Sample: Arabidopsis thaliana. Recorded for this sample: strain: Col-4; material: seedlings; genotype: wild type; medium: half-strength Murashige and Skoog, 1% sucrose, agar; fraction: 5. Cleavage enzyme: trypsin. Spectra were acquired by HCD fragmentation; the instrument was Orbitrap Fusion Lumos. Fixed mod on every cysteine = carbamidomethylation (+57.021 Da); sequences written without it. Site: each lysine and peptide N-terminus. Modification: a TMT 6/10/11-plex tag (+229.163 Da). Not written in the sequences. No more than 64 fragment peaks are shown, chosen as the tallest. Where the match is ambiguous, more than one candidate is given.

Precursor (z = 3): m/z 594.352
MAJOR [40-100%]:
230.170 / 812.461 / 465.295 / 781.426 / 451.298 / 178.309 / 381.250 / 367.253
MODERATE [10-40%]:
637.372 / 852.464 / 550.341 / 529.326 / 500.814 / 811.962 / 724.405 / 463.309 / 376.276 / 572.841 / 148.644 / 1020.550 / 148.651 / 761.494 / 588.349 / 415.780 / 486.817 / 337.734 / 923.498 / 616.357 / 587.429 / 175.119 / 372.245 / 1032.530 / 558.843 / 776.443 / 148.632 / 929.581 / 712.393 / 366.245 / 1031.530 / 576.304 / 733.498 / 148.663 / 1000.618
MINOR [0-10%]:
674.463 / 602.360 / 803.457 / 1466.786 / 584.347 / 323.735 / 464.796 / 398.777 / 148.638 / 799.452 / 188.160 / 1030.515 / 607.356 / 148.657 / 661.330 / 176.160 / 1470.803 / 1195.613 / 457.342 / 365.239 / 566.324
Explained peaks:
376.276 y1
463.309 y2
550.341 y3
637.372 y4
724.405 y5
781.426 y6
852.464 y7
923.498 y8
1020.550 y9
587.429 b1
674.463 b2
337.734 b2^2
761.494 b3
381.250 b3^2
929.581 b5
465.295 b5^2
1000.618 b6
500.814 b6^2
529.326 b7^2
572.841 b8^2
616.357 b9^2
372.245 b3-18^2
607.356 b9-18^2
733.498 a3
588.349 precursor-18^3
230.170 cleaved tag
Ranking:
- KSSPAAGSSSSK (confidence 99%)
Monoisotopic mass: 1780.0299 Da
Explained intensity: 55%
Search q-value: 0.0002
Stretches of unproven order: none